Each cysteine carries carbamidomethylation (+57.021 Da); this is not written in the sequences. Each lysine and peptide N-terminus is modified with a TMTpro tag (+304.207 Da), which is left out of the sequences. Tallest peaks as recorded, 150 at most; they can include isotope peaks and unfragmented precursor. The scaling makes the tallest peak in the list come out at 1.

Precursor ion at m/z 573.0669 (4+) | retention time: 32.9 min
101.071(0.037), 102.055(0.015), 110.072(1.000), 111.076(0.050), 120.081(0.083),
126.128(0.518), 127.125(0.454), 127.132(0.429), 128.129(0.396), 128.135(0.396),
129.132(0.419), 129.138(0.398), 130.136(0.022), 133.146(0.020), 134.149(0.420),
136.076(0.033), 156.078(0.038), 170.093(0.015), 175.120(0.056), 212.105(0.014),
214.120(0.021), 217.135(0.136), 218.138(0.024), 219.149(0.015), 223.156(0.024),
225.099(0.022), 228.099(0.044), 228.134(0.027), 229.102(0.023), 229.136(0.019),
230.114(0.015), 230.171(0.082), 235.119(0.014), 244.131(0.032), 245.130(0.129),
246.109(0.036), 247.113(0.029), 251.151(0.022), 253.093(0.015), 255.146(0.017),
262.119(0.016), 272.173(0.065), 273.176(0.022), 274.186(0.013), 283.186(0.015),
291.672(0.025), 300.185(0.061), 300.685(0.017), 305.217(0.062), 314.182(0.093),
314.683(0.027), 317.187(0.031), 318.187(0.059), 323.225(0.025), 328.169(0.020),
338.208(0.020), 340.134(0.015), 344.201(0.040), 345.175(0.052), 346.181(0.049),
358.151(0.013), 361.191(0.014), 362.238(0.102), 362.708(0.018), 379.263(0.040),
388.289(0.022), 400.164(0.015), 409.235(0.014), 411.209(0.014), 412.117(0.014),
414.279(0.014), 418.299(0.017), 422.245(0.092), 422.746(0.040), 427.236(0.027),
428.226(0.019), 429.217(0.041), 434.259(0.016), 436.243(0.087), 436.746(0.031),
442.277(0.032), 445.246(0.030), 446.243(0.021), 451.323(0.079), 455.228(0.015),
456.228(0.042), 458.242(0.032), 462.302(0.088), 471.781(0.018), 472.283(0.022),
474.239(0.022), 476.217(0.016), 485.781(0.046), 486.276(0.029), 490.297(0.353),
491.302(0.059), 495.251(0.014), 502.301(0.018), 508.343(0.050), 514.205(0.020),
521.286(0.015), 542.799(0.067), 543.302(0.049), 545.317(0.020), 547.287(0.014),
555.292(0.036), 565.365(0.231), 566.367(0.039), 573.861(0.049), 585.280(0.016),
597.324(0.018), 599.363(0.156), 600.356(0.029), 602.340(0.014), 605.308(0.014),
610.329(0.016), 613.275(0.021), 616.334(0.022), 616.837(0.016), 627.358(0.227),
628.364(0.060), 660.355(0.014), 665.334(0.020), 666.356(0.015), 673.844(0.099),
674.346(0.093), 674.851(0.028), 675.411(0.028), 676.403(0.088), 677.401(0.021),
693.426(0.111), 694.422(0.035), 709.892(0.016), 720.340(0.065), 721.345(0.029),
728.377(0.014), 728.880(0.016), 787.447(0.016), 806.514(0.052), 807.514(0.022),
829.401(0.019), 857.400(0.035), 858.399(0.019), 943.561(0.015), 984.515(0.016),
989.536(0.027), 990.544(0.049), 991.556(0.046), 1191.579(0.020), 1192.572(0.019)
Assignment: GQHPFVNFDHLQGGK
Certainty: high, 99%
PTMs: only the fixed ones | Elemental formula: C92[13C]14H159N25[15N]4O27 | Theoretical neutral mass: 2288.2311 Da | Error: +3.2 ppm | Bond coverage: 14 of 14 | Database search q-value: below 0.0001 | Order not fixed by the main ion series: none
Fragment matches:
y1+ 451.32
y2+ 508.34
y3+ 565.37
y3++ 283.19
y4+ 693.43
y5+ 806.51
y6+ 943.56
y6++ 472.28
y9++ 660.36
y10++ 709.89
b1+ 362.24
b2+ 490.30
b3+ 627.36
b3++ 314.18
b4++ 362.71
b5++ 436.24
b6++ 485.78
b7++ 542.80
b8++ 616.33
b9++ 673.84
b10+++ 495.25
y4-H2O+ 675.41
y4-NH3+ 676.40
y7-NH3++ 521.29
b3-NH3+ 610.33
b5-H2O++ 427.24
b9-NH3++ 665.33
a2+ 462.30
a3+ 599.36
int(VN) 214.12
int(PF-CO) 217.14
int(HL-CO) 223.16
int(DH-CO) 225.10
int(HP) 235.12
int(PF) 245.13
int(HL) 251.15
int(DH) 253.09
int(NF) 262.12
int(PFV) 344.20
int(FVN) 361.19
int(FDH) 400.16
int(PFVN) 458.24
int(VNFD) 476.22
int(NFDH) 514.21
int(PFVNF) 605.31
int(PFVNFD) 720.34
imm Q 101.07
imm H 110.07
imm F 120.08
cleaved tag 305.22
reporter 126.13
reporter 127.13
reporter 127.13
reporter 128.13
reporter 128.14
reporter 129.13
reporter 129.14
reporter 130.14
reporter 133.15
reporter 134.15
imm H iso1 111.08
int(PF-CO) iso1 218.14
b3++ iso1 314.68
b5++ iso1 436.75
b2+ iso1 491.30
b7++ iso1 543.30
y3+ iso1 566.37
b8++ iso1 616.84
b3+ iso1 628.36
b9++ iso1 674.35
b9++ iso2 674.85
y4-NH3+ iso1 677.40
int(PFVNFD) iso1 721.35
y5+ iso1 807.51

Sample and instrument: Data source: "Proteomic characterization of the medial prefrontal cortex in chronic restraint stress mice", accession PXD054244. This sample is of Mus musculus origin. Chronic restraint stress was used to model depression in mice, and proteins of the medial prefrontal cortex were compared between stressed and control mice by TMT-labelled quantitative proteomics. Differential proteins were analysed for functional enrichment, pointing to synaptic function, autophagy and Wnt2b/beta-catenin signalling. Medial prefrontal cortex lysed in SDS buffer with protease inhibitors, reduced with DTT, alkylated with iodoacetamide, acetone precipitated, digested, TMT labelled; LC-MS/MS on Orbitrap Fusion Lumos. Conditions of this sample: material: medial prefrontal cortex. enzyme=trypsin. Data acquired on Orbitrap Fusion Lumos.